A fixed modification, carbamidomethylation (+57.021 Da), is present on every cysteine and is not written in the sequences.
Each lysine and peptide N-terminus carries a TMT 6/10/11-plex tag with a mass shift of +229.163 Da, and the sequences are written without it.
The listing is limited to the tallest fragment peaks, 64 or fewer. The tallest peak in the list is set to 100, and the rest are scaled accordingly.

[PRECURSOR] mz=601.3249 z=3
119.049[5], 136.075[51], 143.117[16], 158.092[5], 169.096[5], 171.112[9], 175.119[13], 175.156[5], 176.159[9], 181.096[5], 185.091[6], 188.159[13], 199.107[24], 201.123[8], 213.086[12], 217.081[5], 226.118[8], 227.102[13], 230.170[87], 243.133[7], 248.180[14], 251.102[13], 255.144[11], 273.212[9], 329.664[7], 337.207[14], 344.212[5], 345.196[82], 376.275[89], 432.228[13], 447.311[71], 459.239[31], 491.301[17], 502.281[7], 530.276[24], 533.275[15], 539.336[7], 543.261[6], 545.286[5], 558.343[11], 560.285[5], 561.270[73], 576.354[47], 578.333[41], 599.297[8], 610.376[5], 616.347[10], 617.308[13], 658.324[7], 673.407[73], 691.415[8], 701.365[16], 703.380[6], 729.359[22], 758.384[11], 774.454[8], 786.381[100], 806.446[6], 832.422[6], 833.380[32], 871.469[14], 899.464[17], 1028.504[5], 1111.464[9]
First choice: N(deam)SEPAGLETPEAK
Estimated probability: 0.98
Runners-up: none close
Modified residues: deamidation on N1
Chemical formula: C72[13C]8H130N16[15N]2O28
Monoisotopic mass: 1800.9511 Da
Precursor mass error: +1.0 ppm
Bond coverage: 12 of 12
Protein: Bifunctional glutamate/proline--tRNA ligase (EPRS1, P07814)
Residues: 890-902
Measured neutral mass: 1800.953 Da
Interpreted peaks:
m/z 143.117: internal GL-CO
m/z 169.096: internal PA
m/z 171.112: internal GL
m/z 181.096: internal TP-H2O
m/z 199.107: internal TP
m/z 217.081: internal SE
m/z 226.118: internal PAG
m/z 227.102: internal EP
m/z 230.170: intact tag
m/z 243.133: internal LE
m/z 337.207: y4 2+
m/z 345.196: b1
m/z 376.275: y1
m/z 432.228: b2
m/z 447.311: y2
m/z 533.275: a3
m/z 543.261: b3-H2O
m/z 558.343: y3-H2O
m/z 561.270: b3
m/z 576.354: y3
m/z 658.324: b4
m/z 673.407: y4
m/z 701.365: a5
m/z 729.359: b5
m/z 758.384: a6
m/z 774.454: y5
m/z 786.381: b6
m/z 871.469: a7
m/z 899.464: b7
m/z 1028.504: b8

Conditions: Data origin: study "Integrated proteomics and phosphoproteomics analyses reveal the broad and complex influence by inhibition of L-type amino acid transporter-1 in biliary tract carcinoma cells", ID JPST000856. Organism of origin: Homo sapiens. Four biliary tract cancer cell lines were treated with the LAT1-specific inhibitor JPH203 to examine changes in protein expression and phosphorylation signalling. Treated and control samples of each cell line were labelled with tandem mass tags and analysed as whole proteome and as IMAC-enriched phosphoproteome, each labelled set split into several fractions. Experimental condition: strain: KKU-213; material: biliary tract cancer cells; extract: whole proteome. The digestion used trypsin. Measurements were performed with Q Exactive as the instrument.